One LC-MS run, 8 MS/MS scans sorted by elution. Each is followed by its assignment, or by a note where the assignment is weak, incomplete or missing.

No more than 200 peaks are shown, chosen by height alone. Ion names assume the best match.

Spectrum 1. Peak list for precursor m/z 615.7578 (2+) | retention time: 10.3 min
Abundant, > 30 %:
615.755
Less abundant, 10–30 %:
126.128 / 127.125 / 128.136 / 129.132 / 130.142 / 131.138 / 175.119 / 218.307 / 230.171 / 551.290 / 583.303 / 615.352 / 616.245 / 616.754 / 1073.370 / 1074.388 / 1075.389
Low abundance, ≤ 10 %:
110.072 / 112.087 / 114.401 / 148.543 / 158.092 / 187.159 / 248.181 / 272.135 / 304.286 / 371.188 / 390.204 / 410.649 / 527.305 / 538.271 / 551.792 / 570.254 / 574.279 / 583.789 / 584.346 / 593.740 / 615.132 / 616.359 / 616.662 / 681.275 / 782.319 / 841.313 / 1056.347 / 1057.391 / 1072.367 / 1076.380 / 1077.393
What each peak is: 615.76 = p²⁺, 131.14 = reporter, 127.13 = reporter, 126.13 = reporter, 129.13 = reporter, 130.14 = reporter, 128.14 = reporter, 230.17 = tag ion, 175.12 = y1, 390.20 = b1, 681.28 = b3, 841.31 = y6, 158.09 = y1-NH3, 782.32 = b4, 272.14 = y2-NH3, 112.09 = immonium R-NH3
Rank 1: (tmt)-C(cam)MC(cam)TC(cam)NR (prob. 45%)

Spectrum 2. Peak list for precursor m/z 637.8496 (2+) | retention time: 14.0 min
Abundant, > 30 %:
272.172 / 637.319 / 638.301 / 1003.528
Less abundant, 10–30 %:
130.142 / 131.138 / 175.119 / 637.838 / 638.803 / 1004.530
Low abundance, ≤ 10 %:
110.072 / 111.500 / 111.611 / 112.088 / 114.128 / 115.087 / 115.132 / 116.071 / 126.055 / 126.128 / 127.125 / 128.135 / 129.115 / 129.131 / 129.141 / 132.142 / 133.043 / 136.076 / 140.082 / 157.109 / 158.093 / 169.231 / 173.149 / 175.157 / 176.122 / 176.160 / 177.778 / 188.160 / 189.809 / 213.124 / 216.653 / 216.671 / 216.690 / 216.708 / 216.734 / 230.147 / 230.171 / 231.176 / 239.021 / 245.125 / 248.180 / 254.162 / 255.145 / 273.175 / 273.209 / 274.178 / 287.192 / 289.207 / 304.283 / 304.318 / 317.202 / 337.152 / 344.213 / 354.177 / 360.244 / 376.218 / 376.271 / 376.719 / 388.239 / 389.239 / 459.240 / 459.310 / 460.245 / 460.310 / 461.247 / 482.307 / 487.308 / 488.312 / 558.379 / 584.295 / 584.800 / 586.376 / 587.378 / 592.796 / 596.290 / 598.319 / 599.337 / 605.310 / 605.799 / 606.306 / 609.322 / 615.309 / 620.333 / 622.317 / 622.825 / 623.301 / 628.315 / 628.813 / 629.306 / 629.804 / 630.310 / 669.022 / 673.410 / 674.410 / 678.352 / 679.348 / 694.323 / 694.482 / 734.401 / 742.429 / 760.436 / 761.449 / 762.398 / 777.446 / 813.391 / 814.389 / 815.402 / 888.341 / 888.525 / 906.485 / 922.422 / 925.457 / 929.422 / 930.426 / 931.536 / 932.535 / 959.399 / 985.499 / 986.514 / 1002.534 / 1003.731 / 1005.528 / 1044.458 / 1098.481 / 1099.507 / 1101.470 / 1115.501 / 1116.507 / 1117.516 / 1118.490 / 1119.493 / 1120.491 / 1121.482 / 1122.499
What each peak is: 272.17 = y2, 1003.53 = b8, 1004.53 = b8 13C, 130.14 = reporter, 175.12 = y1, 131.14 = reporter, 129.13 = reporter, 127.13 = reporter, 273.18 = y2 13C, 126.13 = reporter, 128.14 = reporter, 230.17 = tag ion, 586.38 = b4, 487.31 = b3, 255.15 = y2-NH3, 388.24 = b2, 673.41 = b5, 1005.53 = b8 13C2, 158.09 = y1-NH3, 112.09 = immonium R-NH3, 254.16 = y2-H2O, 360.24 = a2, 459.31 = a3, 760.44 = b6, 587.38 = b4 13C, 287.19 = b1, 558.38 = a4, 176.12 = y1 13C, 231.18 = tag ion 13C, 132.14 = reporter 13C, 157.11 = y1-H2O, 674.41 = b5 13C, 129.14 = reporter, 274.18 = y2 13C2, 389.24 = b2 13C, 488.31 = b3 13C, 742.43 = b6-H2O, 460.31 = a3 13C, 129.12 = immonium R
Rank 1: (tmt)-GTVVSSQDPR (prob. 95%)
Mods: a TMT 6/10/11-plex tag on the N-terminus

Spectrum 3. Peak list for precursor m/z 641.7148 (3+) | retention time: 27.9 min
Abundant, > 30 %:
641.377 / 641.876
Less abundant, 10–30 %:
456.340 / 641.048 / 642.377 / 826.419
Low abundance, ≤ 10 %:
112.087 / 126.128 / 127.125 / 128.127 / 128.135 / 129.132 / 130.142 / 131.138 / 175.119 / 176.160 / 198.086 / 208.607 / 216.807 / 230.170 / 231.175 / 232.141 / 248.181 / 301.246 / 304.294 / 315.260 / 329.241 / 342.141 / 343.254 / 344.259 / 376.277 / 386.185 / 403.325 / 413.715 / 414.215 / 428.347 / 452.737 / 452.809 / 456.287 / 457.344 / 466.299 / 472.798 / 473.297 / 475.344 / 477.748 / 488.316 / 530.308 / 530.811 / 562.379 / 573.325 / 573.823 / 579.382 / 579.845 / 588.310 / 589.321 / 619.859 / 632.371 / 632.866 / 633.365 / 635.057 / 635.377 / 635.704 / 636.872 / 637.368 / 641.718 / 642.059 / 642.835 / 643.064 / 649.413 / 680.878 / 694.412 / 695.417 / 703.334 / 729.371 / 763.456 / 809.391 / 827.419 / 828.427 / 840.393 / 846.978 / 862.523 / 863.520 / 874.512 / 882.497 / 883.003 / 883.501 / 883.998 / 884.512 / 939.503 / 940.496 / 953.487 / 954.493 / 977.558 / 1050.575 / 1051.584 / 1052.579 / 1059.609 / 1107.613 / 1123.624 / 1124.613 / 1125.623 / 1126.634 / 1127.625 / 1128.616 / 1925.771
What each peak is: no assignments
Rank 1: unidentified
Seems to contain ions of: (tmt)-K(tmt)ELDDVNSSVK(tmt), 3+, precursor 641.05. Ions: 376.28 = y1, 475.34 = y2, 562.38 = y3, 649.41 = y4, 763.46 = y5, 862.52 = y6, 1059.61 = b5

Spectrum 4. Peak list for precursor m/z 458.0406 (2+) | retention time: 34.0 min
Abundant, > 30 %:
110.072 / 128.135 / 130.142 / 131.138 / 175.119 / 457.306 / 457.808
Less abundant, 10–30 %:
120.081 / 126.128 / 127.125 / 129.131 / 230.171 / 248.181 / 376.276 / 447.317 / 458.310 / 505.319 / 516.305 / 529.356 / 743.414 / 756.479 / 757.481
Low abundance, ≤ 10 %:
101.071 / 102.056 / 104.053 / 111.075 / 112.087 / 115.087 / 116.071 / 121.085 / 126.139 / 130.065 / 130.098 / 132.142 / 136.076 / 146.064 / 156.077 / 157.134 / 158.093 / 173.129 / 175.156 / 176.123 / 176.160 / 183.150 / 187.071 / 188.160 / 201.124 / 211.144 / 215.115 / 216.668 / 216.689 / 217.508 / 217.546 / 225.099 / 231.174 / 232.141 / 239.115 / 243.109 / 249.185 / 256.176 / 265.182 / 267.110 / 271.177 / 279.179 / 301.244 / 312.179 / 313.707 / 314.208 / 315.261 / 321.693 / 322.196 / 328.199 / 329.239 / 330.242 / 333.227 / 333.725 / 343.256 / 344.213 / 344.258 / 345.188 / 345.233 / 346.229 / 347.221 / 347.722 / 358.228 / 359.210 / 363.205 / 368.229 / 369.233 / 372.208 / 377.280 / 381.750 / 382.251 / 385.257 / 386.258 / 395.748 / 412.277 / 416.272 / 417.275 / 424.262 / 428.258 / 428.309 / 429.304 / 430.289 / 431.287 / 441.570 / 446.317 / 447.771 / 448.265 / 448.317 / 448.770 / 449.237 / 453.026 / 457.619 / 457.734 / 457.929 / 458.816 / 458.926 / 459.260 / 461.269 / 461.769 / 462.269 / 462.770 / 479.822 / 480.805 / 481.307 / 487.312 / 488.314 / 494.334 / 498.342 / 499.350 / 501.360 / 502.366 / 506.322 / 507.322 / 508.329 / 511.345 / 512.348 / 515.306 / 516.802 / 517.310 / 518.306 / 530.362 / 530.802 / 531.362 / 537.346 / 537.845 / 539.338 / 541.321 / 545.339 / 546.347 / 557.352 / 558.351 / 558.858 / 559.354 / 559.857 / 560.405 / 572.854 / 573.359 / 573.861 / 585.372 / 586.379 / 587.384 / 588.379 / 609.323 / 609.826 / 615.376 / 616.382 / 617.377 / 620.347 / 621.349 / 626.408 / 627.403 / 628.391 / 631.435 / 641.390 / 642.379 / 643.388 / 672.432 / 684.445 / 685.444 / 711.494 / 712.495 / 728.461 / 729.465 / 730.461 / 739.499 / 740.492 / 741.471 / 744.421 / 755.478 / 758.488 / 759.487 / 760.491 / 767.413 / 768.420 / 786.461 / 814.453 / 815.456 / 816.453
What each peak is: no assignments
Rank 1: no confident match

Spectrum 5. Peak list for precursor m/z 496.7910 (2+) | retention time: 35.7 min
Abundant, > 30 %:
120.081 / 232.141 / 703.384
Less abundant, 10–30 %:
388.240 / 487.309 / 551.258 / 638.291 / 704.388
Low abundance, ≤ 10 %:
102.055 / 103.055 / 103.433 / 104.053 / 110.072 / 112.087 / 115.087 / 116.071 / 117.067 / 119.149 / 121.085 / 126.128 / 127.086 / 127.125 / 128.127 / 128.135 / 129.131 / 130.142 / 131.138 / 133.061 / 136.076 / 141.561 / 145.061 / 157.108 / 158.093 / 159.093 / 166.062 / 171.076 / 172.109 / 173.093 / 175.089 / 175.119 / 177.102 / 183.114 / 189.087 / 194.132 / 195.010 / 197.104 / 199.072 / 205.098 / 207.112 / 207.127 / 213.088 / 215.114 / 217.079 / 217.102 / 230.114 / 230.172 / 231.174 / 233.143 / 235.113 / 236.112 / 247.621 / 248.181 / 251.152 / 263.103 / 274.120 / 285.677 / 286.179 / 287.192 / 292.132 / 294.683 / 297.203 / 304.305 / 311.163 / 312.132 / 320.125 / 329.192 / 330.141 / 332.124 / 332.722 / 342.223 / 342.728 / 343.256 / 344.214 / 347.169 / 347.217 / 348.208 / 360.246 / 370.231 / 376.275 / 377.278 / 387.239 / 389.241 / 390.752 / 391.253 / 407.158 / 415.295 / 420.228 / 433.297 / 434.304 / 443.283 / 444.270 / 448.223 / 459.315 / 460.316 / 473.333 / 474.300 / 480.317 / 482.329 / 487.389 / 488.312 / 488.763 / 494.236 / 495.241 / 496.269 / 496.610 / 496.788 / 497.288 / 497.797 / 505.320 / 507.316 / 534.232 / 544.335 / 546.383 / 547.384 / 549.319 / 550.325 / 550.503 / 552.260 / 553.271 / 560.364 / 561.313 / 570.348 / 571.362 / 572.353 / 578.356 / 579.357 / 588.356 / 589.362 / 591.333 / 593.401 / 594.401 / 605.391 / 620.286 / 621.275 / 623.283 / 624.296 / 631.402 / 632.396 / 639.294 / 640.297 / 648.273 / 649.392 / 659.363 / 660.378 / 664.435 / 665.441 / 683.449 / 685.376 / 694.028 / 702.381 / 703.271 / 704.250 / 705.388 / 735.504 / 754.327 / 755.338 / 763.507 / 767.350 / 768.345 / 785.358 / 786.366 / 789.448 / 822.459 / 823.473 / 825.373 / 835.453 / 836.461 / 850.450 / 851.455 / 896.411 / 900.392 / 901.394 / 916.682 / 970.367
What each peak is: no assignments
Rank 1: unidentified

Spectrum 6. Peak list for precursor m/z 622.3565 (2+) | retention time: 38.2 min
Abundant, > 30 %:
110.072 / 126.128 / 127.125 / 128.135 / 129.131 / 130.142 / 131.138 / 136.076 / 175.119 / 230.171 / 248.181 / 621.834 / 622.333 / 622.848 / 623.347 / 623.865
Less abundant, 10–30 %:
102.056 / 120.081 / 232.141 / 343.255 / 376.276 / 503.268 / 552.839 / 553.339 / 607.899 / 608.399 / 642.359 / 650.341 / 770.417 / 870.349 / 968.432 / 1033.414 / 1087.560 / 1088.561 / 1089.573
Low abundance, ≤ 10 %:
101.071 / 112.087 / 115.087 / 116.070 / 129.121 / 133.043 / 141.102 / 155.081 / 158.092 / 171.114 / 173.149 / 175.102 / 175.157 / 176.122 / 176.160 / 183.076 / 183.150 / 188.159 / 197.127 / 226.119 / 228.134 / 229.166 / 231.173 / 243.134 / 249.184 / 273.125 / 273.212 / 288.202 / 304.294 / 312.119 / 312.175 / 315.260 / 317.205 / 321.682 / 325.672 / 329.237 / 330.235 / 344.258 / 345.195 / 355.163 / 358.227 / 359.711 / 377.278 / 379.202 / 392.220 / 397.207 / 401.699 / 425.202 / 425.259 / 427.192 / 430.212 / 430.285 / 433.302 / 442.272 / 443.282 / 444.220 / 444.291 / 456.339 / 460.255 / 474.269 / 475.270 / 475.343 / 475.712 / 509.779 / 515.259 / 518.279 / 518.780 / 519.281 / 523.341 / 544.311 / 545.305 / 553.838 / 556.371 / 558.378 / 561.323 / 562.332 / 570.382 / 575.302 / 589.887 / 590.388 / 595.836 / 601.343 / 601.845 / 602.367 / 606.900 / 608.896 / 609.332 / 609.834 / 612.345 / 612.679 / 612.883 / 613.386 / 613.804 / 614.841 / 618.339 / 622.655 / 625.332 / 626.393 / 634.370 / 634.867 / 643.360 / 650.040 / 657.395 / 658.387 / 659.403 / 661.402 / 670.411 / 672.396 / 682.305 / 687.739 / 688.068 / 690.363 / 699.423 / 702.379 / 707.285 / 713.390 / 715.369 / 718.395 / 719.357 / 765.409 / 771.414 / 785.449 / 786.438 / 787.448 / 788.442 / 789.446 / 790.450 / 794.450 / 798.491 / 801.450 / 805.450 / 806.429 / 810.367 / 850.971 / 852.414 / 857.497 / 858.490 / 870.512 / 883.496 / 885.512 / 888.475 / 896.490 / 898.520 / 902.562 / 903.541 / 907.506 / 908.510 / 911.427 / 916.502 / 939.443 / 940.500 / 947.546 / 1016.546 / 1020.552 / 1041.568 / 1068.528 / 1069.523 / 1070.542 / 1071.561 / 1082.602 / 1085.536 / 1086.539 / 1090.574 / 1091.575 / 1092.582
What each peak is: no assignments
Rank 1: no reliable match

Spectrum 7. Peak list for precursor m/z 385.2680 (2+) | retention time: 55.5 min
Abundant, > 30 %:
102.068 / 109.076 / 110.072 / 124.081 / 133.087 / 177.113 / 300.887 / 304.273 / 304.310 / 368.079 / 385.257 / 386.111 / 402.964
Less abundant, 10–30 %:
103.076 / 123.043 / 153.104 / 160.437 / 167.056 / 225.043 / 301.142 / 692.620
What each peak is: no assignments
Rank 1: not identified

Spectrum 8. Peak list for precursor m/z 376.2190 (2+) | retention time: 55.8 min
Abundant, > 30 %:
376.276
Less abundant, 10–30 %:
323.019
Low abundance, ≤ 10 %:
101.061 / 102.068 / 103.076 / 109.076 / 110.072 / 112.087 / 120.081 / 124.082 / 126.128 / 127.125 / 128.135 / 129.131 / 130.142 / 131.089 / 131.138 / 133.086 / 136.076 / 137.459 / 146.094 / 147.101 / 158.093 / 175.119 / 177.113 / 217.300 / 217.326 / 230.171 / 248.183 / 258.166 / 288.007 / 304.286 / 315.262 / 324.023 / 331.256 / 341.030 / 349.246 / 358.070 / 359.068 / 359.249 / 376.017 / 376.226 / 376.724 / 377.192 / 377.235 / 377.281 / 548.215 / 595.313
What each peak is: no assignments
Rank 1: unknown

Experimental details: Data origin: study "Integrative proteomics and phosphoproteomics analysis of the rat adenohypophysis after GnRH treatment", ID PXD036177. Organism: Rattus norvegicus. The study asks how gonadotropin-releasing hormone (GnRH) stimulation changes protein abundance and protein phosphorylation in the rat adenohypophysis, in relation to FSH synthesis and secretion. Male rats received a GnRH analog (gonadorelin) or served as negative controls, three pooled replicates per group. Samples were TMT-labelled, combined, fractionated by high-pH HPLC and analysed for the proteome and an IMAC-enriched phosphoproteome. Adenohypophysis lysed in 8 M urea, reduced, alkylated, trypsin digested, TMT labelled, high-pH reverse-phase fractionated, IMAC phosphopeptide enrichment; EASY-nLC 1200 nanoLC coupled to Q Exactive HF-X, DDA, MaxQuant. Conditions of this sample: material: adenohypophysis; multiplexed conditions: negative control and GnRH (gonadorelin) treated. Cleaved with trypsin. Precursor fragmentation: HCD.